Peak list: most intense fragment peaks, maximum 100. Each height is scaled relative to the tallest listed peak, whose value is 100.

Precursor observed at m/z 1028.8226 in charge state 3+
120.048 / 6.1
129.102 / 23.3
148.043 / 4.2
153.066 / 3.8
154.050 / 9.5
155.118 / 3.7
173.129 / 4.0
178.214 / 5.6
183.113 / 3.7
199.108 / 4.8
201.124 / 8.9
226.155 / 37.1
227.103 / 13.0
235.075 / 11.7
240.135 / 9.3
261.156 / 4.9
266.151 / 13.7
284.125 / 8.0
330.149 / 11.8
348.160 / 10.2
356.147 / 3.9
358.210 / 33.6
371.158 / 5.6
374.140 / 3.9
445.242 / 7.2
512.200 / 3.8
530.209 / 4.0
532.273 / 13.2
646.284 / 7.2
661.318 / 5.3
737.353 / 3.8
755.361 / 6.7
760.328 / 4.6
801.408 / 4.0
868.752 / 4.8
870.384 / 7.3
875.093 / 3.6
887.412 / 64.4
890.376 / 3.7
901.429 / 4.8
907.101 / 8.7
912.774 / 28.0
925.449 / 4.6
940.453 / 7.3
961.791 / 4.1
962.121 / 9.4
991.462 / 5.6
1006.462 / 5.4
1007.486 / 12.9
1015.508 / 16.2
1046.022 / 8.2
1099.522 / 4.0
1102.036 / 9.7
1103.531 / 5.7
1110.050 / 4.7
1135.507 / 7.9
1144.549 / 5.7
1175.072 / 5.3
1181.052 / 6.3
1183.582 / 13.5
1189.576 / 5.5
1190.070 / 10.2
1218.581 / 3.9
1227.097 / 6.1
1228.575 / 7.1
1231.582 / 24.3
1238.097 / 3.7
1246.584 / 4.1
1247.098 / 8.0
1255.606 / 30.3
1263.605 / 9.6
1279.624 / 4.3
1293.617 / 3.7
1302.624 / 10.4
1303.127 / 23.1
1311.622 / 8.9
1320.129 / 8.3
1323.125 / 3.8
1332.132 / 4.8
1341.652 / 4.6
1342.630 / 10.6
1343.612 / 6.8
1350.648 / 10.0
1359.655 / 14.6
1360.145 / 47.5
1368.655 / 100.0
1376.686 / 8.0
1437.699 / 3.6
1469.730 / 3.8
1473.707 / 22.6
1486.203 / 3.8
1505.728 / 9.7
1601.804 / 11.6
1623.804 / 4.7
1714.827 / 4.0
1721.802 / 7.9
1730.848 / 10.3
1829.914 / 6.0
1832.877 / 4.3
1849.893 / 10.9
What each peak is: 173.129 -> a2; 183.113 -> b2-H2O; 199.108 -> internal PE-CO; 201.124 -> b2; 226.155 -> internal KP; 227.103 -> internal PE; 235.075 -> internal SM[+15.9949]; 261.156 -> y2; 284.125 -> internal PEG; 330.149 -> b3-H2O; 348.160 -> b3; 356.147 -> internal PEE; 358.210 -> y3; 371.158 -> internal PEGS; 374.140 -> internal M[+15.9949]PE; 445.242 -> y4; 530.209 -> internal PEESS; 532.273 -> y5; 646.284 -> internal PEGSFQ; 661.318 -> y6; 737.353 -> y13 2+; 801.408 -> y14 2+; 870.384 -> y8-NH3; 887.412 -> y8; 912.774 -> y24 3+; 961.791 -> y25 3+; 962.121 -> y25 3+ iso1; 1015.508 -> y9; 1046.022 -> y18 2+; 1110.050 -> y19 2+; 1144.549 -> y10; 1175.072 -> y20-NH3 2+; 1183.582 -> y20 2+; 1218.581 -> y21-NH3 2+; 1227.097 -> y21 2+; 1231.582 -> y11; 1247.098 -> y22-NH3 2+; 1255.606 -> y22 2+; 1359.655 -> y24-H2O 2+; 1360.145 -> y24-NH3 2+; 1368.655 -> y24 2+; 1473.707 -> y13; 1601.804 -> y14; 1730.848 -> y15; 1829.914 -> y16
Peptide matches:
  ISM[+15.9949]PEGSFQNFVEKIESEKPEESSPKN with an M+1 precursor, 0.90
PTMs: oxidation on M3 | Elemental formula: C133H207N33O49S | Backbone bonds with an ion: 20 of 26 | Neutral mass: 3083.446 Da (M+1 peak) | Order taken from the database: I1-S2, P4-E5, N10-F11, I15-E16, P20-E21, K26-N27

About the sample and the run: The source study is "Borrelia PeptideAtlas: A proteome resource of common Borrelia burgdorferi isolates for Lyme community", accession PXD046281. The sample was sourced from Borreliella burgdorferi. Conditions of this sample: run type: fraction series; strain: B31-5A4; extract: total proteome, high pH reversed-phase fractionation; fraction: fraction 13.